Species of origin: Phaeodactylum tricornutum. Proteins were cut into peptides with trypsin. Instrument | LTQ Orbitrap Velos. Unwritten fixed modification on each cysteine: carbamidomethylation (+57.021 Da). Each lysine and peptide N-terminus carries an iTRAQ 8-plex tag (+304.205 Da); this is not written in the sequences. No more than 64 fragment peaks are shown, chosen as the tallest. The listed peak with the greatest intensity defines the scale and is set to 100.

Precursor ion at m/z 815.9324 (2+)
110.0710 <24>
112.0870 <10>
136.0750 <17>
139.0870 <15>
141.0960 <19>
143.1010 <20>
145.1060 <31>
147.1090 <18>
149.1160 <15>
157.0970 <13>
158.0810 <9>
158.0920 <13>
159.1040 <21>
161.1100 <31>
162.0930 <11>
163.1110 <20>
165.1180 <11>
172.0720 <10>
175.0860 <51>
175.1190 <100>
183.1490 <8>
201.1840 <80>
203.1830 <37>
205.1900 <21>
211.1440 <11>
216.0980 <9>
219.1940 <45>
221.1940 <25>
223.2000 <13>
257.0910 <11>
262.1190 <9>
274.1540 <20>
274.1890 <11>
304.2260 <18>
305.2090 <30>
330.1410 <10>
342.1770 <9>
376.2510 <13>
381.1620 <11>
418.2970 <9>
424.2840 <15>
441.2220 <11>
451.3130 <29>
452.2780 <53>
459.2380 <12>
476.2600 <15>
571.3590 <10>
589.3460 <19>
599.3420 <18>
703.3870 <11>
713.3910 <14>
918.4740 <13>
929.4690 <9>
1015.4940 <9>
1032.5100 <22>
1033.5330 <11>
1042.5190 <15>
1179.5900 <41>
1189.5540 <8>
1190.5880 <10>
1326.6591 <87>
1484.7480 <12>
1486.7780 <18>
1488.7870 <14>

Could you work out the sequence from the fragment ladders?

Taking the precursor at m/z 815.9324 with its charge of 2+, we get a neutral mass of 1629.850 Da.

The y ladder begins at 19.018 (water plus a proton) and is read from the C-terminus:
y1 175.1190: +156.1012 = R
y2 274.1890: +99.0700 = V
y 476.2600: +202.0710 = a gap consistent with A + M, or D + S
y 589.3460: +113.0860 = L/I
y 703.3870: +114.0410 = N
y 918.4740: +215.0870 = a gap consistent with N + T, or Q + S
y 1032.5100: +114.0360 = N
y 1179.5900: +147.0800 = F
Final y -> MH+: 451.27 = F with the terminal +304.21

b series, N-terminal end first, starting from the mass of a proton (1.007):
b1 452.2780: +451.2707 = F with the terminal +304.21
b2 599.3420: +147.0640 = F
b3 713.3910: +114.0490 = N
b 1042.5190: +329.1280 = a gap, not read here

Partial sequence: FFN<215.0870>NL<202.0710>VR. Each L may be isoleucine.

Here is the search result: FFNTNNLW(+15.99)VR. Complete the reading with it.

215.0870 Da is TN, whose residues add up to 215.091.
202.0710 Da is W(+15.99), whose residues add up to 202.074.
The peptide's calculated mass is 1629.857 Da.

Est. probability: 90%
Fragment ions:
mz,ion
175.1190,y1
274.1890,y2
476.2600,y3
589.3460,y4
703.3870,y5
918.4740,y7
1032.5100,y8
1179.5900,y9
452.2780,b1
599.3420,b2
713.3910,b3
1042.5190,b6
158.0920,y1-NH3
459.2380,y3-NH3
1015.4940,y8-NH3
424.2840,a1
571.3590,a2
330.1410,internal-NTN
342.1770,internal-NNL
112.0870,immonium R-NH3
305.2090,cleaved tag